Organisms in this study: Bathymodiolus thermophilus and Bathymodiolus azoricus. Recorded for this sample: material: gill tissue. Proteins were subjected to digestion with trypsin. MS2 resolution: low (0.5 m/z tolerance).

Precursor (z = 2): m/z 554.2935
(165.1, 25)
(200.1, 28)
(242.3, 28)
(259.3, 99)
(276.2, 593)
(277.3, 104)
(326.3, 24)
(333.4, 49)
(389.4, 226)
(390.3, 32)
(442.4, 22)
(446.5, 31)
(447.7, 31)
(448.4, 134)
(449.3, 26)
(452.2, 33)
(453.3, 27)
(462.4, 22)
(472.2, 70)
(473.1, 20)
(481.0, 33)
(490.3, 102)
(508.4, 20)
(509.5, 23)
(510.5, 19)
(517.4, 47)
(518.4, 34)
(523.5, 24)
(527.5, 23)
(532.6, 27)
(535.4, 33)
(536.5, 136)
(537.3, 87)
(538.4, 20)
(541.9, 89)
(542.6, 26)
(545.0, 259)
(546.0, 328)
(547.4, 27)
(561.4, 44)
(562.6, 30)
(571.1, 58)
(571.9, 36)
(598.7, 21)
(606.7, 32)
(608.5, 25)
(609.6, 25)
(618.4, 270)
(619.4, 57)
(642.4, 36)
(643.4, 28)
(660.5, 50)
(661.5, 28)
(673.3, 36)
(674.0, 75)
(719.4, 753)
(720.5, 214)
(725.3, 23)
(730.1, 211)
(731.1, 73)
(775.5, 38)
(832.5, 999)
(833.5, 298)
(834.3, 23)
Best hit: FQITGIDSAR
Probability correct: 99%
Explained intensity: 63% | Backbone bonds with an ion: 6 of 9 | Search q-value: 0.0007
Peak annotations:
* 259.3 = b2-NH3
* 276.2 = b2
* 333.4 = y3
* 389.4 = b3
* 390.3 = b3 isotope
* 448.4 = y4
* 449.3 = y4 isotope
* 462.4 = a4
* 490.3 = b4
* 547.4 = b5
* 561.4 = y5
* 618.4 = y6
* 619.4 = y6 isotope
* 642.4 = b6-H2O
* 660.5 = b6
* 661.5 = b6 isotope
* 719.4 = y7
* 720.5 = y7 isotope
* 775.5 = b7
* 832.5 = y8
* 833.5 = y8 isotope